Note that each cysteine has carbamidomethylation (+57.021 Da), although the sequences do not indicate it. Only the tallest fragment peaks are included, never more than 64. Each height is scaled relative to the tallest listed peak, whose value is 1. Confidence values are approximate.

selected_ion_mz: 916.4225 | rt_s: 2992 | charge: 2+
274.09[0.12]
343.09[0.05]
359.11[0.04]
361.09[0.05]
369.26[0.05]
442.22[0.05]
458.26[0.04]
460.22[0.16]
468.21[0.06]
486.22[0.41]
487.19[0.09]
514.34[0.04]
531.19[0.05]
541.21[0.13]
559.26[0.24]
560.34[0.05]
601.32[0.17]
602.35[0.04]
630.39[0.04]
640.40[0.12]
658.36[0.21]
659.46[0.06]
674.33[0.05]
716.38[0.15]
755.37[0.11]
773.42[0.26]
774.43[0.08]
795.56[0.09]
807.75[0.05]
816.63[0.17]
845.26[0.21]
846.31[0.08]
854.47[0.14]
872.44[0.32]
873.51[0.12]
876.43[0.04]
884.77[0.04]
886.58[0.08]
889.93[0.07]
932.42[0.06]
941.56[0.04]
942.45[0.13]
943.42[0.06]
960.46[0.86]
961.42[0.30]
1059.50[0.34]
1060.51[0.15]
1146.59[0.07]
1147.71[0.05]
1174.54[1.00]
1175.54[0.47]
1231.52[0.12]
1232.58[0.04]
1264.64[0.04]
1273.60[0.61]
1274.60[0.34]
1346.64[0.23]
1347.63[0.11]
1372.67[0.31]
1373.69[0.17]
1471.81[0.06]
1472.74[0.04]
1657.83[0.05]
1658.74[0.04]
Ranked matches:
1. VTCVVVDVS(+27.99)EDDPDVR [fairly confident, 85%]
PTMs: formylation on S9; Precursor error: -0.1 ppm; Intensity explained: 91%; Cleavages seen: 13 of 15; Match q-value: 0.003; Observed mass: 1830.830 Da
Matched peaks: {"274.09": "y2", "343.09": "b3-H2O", "361.09": "b3", "442.22": "b4-H2O", "460.22": "b4", "468.21": "y4-H2O", "486.22": "y4", "487.19": "y4 M+1", "531.19": "a5", "541.21": "b5-H2O", "559.26": "b5", "560.34": "b5 M+1", "601.32": "y5", "602.35": "y5 M+1", "630.39": "a6", "640.40": "b6-H2O", "658.36": "b6", "659.46": "b6 M+1", "716.38": "y6", "755.37": "b7-H2O", "773.42": "b7", "774.43": "b7 M+1", "816.63": "y14^2", "845.26": "y7", "846.31": "y7 M+1", "854.47": "b8-H2O", "872.44": "b8", "873.51": "b8 M+1", "942.45": "y8-H2O", "960.46": "y8", "961.42": "y8 M+1", "1059.50": "y9", "1060.51": "y9 M+1", "1174.54": "y10", "1175.54": "y10 M+1", "1231.52": "b11", "1232.58": "b11 M+1", "1273.60": "y11", "1274.60": "y11 M+1", "1346.64": "b12", "1347.63": "b12 M+1", "1372.67": "y12", "1373.69": "y12 M+1", "1471.81": "y13", "1472.74": "y13 M+1", "1657.83": "b15", "1658.74": "b15 M+1"}

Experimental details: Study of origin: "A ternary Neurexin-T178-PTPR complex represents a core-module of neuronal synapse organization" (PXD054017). Species listed for the study: Mus musculus and Rattus norvegicus. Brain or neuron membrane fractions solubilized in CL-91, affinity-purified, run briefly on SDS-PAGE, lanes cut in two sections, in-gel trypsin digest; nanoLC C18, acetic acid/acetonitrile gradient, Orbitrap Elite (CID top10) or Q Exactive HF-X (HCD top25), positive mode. Conditions of this sample: material: brain membrane fraction; genotype: HA-CBLN1 knock-in; treatment: affinity purification with anti-HA-CBLN1; method: Orbitrap Elite, CID top10. Protein digestion was performed with trypsin. Low-resolution MS/MS; allow 0.5 m/z on fragment masses.